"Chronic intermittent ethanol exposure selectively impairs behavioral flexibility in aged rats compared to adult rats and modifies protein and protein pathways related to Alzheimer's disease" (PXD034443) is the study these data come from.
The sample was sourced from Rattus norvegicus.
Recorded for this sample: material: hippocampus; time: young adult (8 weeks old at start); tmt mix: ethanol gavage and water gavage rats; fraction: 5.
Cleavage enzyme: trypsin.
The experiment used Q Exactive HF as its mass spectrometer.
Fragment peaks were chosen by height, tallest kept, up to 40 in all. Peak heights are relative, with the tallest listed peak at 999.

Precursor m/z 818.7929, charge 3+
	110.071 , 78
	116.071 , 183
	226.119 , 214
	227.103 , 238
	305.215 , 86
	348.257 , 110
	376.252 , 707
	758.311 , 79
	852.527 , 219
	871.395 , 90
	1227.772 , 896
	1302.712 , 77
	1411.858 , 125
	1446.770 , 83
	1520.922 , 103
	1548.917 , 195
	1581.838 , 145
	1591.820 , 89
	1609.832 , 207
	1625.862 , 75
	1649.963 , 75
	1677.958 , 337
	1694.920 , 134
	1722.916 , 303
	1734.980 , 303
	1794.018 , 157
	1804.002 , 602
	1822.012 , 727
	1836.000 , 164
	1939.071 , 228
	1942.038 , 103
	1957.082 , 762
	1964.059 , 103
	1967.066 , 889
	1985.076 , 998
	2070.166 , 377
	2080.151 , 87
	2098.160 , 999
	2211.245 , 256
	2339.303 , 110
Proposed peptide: (+304.21)-APPPQK(+304.21)PSHEGSYLLQP
Reliability: 99%
PTMs: a TMTpro tag on the N-terminus and a TMTpro tag on K6; Organism: Rattus norvegicus; Residues whose order the peaks leave open: P2-K6, P7-S8
Fragment assignments:
* 116.07 = y1
* 376.25 = b1
* 1227.77 = b6
* 1411.86 = b8
* 1548.92 = b9
* 1677.96 = b10
* 1734.98 = b11
* 1822.01 = b12
* 1985.08 = b13
* 2098.16 = b14
* 2211.25 = b15
* 2339.30 = b16
* 226.12 = y2-H2O
* 227.10 = y2-NH3
* 1964.06 = y15-H2O
* 1804.00 = b12-H2O
* 1967.07 = b13-H2O
* 2080.15 = b14-H2O
* 348.26 = a1
* 1520.92 = a9
* 1649.96 = a10
* 1794.02 = a12
* 1957.08 = a13
* 2070.17 = a14
* 852.53 = int(PPPQK(+304.21))
* 110.07 = Imm-H
* 305.22 = intact tag